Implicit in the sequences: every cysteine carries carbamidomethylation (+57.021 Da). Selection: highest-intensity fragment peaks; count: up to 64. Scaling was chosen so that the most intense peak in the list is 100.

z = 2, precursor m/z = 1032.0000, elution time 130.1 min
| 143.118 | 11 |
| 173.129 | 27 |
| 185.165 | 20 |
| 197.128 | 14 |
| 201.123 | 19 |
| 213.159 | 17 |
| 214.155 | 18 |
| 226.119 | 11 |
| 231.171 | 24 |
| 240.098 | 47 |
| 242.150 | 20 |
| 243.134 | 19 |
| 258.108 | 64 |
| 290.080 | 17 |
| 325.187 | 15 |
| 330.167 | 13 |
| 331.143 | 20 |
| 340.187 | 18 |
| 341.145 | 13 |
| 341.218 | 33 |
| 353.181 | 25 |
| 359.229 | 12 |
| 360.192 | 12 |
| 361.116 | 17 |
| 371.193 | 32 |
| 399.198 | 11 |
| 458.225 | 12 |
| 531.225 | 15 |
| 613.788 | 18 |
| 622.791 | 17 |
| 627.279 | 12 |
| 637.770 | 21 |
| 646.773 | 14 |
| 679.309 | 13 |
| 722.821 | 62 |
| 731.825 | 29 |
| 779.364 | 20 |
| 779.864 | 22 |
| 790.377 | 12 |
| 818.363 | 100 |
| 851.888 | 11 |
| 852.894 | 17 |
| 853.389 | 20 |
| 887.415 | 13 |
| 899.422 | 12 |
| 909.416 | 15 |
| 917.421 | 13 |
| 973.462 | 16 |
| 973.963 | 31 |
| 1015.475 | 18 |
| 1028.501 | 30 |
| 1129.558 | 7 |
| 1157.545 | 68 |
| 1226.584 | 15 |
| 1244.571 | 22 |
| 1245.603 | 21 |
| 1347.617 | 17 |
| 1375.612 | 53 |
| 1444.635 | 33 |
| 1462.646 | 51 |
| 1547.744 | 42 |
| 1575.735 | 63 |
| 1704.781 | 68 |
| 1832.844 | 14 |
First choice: GICEAMRPLESMSIEQLV, 99%
Molecular formula: C86H147N23O29S3 | Monoisotopic mass: 2061.9897 Da | Error: -2.1 ppm | Share of listed intensity explained: 82% | Bonds covered: 12 of 17 | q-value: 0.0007 | Residues whose order the peaks leave open: G1-C3, E4-A5, M6-R7, P8-L9
Marked peaks:
* 231.171 = y2 +LV
* 359.229 = y3 +Q
* 331.143 = b3 +GIC
* 531.225 = b5 +EA
* 818.363 = b7 +MR
* 1028.501 = b9 +PL
* 1157.545 = b10 +E
* 1244.571 = b11 +S
* 622.791 = b11(2+)
* 1375.612 = b12 +M
* 1462.646 = b13 +S
* 731.825 = b13(2+)
* 1575.735 = b14 +I
* 1704.781 = b15 +E
* 852.894 = b15(2+)
* 1832.844 = b16 +Q
* 973.462 = b17(2+) +L
* 213.159 = y2-H2O
* 341.218 = y3-H2O
* 613.788 = b11-H2O(2+)
* 679.309 = b12-H2O(2+)
* 1444.635 = b13-H2O
* 722.821 = b13-H2O(2+)
* 779.364 = b14-H2O(2+)
* 779.864 = b14-NH3(2+)
* 143.118 = a2
* 1347.617 = a12
* 1547.744 = a14
* 173.129 = int. SI-CO
* 201.123 = int. SI
* 214.155 = int. QL-CO
* 240.098 = int. EQ-H2O
* 242.150 = int. QL
* 243.134 = int. LE
* 258.108 = int. EQ
* 290.080 = int. CE
* 330.167 = int. LES
* 340.187 = int. PLE
* 353.181 = int. IEQ-H2O
* 361.116 = int. CEA
* 371.193 = int. IEQ
* 458.225 = int. SIEQ
* 853.389 = b15(2+)+i
* 973.963 = b17(2+)+i

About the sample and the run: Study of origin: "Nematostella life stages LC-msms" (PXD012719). The sample originates from Nematostella vectensis. Proteolytic enzyme: trypsin. Spectra were acquired by HCD fragmentation; the instrument was Q Exactive.